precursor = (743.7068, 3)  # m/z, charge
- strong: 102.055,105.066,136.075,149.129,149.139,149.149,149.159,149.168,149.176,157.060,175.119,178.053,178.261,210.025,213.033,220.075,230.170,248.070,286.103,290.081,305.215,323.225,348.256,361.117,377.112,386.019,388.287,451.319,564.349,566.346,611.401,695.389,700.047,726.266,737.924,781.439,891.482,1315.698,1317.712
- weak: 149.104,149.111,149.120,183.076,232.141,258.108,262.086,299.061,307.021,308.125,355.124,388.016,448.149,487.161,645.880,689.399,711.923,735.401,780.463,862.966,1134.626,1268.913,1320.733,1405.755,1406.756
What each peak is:
737.924,y7 2+
248.070,b2
781.439,y8 2+
451.319,y1
305.215,whole tag
377.112,b3
136.075,immonium Y
564.349,y4 2+
891.482,y10 2+
361.117,internal-C[Carbamidomethyl]EA
695.389,y3
220.075,a2
566.346,y2
102.055,immonium E
258.108,internal-EAG
645.880,y5 2+
689.399,y6 2+
487.161,b5-H2O
448.149,b4
862.966,y9 2+
308.125,internal-GYS
780.463,internal-PSYK[TMTpro]
Candidate: SC[Carbamidomethyl]EAGYSPSYK[TMTpro]EDK[TMTpro]
Confidence in the match: 0.99
Monoisotopic mass: 2228.0916 Da | Precursor error: +3.1 ppm | Backbone bonds with an ion: 12 of 13 | From protein: Cathepsin B (Ctsb, P10605) | Taxon: Mus musculus | Stretches of unproven order: S1-C2

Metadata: The sample is from Mus musculus. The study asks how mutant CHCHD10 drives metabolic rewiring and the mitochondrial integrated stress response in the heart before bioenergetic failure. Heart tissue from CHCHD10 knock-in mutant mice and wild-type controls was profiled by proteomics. Sample conditions: material: heart. Proteins were digested with trypsin. Spectra were recorded on Orbitrap Fusion Lumos using HCD fragmentation.